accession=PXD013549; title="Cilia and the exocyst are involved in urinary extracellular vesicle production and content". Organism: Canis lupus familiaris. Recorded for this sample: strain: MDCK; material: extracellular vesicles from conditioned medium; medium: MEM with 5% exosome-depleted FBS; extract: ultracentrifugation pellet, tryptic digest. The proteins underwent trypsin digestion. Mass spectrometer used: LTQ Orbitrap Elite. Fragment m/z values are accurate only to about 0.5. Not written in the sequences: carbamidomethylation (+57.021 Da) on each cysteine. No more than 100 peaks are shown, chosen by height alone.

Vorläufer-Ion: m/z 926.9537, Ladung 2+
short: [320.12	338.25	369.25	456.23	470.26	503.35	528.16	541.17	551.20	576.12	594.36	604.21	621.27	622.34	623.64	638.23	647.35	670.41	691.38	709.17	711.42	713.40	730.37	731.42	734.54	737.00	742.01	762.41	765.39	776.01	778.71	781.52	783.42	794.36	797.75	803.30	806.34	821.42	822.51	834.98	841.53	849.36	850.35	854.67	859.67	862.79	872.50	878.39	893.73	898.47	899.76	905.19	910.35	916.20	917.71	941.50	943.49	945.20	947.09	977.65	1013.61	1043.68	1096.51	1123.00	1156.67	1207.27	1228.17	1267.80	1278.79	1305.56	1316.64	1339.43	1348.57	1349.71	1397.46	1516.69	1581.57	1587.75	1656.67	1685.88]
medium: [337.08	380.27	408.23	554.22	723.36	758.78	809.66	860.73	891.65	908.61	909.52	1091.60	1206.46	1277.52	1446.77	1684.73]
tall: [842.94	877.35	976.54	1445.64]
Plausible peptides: {"APPAAPAADDPGGPGGPGGAPR": "high, 99%"}
Mods: none
Chemical formula: C79H121N25O27
Mass error: +3.5 ppm
Explained intensity: 64%
Backbone bonds with an ion: 13 of 21
Neutral mass: 1851.893 Da
Peak annotations:
337.08,b4+
380.27,a5+
408.23,b5+
554.22,y6+
647.35,b8+
723.36,y17++
758.78,y18++
762.41,b9+
765.39,y9+
794.36,y19++
822.51,y10+
842.94,y20++
849.36,a10+
877.35,b10+
878.39,b10+ isotope
891.65,y21++
976.54,y12+
977.65,y12+ isotope
1091.60,y13+
1206.46,y14+
1207.27,y14+ isotope
1277.52,y15+
1348.57,y16+
1445.64,y17+
1446.77,y17+ isotope
1516.69,y18+
1587.75,y19+
1684.73,y20+
1685.88,y20+ isotope